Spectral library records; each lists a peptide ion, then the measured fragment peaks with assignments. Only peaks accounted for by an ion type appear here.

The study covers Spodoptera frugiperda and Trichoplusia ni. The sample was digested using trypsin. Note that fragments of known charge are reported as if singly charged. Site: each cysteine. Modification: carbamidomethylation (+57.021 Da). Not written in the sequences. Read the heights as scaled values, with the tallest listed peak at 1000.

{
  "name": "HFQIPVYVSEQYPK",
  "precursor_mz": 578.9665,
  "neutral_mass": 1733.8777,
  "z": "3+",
  "peaks": {"526.278": [1000, "b4"], "751.363": [804, "y6"], "722.399": [610, "b6"], "136.076": [483, "imm(Y)"], "1013.496": [441, "y8"], "850.431": [389, "y7"], "885.463": [325, "b7"], "413.193": [243, "b3"], "244.166": [234, "y2"], "623.331": [191, "b5"], "395.182": [134, "b3-H2O"], "285.135": [119, "b2"], "664.333": [117, "y5"], "345.141": [104, "internal SEQ"], "407.230": [104, "y3"], "498.286": [90, "a4"], "535.288": [83, "y4"], "857.470": [59, "a7"], "694.404": [52, "a6"], "169.134": [49, "internal PV-CO"], "508.203": [44, "internal SEQY"], "147.113": [38, "y1"], "1112.571": [38, "y9"], "217.082": [27, "internal SE"], "518.265": [26, "y4-NH3"], "197.128": [26, "internal PV"], "444.211": [26, "internal VSEQ"], "226.155": [26, "y2-H2O"], "734.339": [25, "y6-NH3"], "129.102": [21, "y1-H2O"], "360.193": [20, "internal PVY"]}
}
Estimated confidence: 0.99

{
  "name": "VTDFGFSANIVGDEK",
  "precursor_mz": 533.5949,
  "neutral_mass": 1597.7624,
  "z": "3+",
  "peaks": {"547.273": [1000, "y5"], "448.205": [702, "y4"], "120.081": [334, "imm(F)"], "276.155": [321, "y2"], "774.410": [250, "y7"], "660.355": [180, "y6"], "147.113": [125, "y1"], "129.102": [108, "y1-H2O"], "258.144": [98, "y2-H2O"], "201.123": [93, "b2"], "667.297": [90, "b6"], "915.442": [82, "y9-NH3"], "235.108": [81, "internal FS"], "320.125": [77, "internal DFG"], "845.425": [75, "y8"], "373.175": [74, "y3-H2O"], "932.458": [66, "y9"], "130.086": [57, "y1-NH3"]}
}
Estimated confidence: 0.99

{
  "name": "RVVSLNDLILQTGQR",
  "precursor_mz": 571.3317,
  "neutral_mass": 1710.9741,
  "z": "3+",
  "peaks": {"784.434": [1000, "b7"], "702.390": [796, "y6"], "897.517": [665, "b8"], "589.307": [375, "y5"], "815.476": [339, "y7"], "1010.597": [247, "b9"], "461.249": [213, "y4"], "120.081": [86, "b2-NH3++"], "392.720": [78, "b7++"], "555.365": [48, "b5"], "982.606": [38, "a9"], "355.246": [38, "b3"], "442.278": [35, "b4"], "201.124": [32, "internal SL"], "187.107": [30, "internal VS"], "175.120": [28, "y1"], "360.197": [27, "y3"]}
}
Estimated confidence: 0.99

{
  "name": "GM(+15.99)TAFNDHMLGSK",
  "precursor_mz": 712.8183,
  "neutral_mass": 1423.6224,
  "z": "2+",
  "peaks": {"1220.583": [1000, "y11"], "1048.492": [947, "y9"], "901.415": [689, "y8"], "205.064": [530, "b2"], "120.081": [434, "imm(F)"], "1119.538": [423, "y10"], "404.254": [375, "y4"], "672.352": [375, "y6"], "291.168": [361, "y3"], "129.102": [304, "y1-H2O"], "306.113": [181, "b3"], "288.102": [179, "b3-H2O"], "602.287": [168, "y11-NH3++"], "610.790": [137, "y11++"], "359.140": [127, "b4-H2O"]}
}
Estimated confidence: 0.99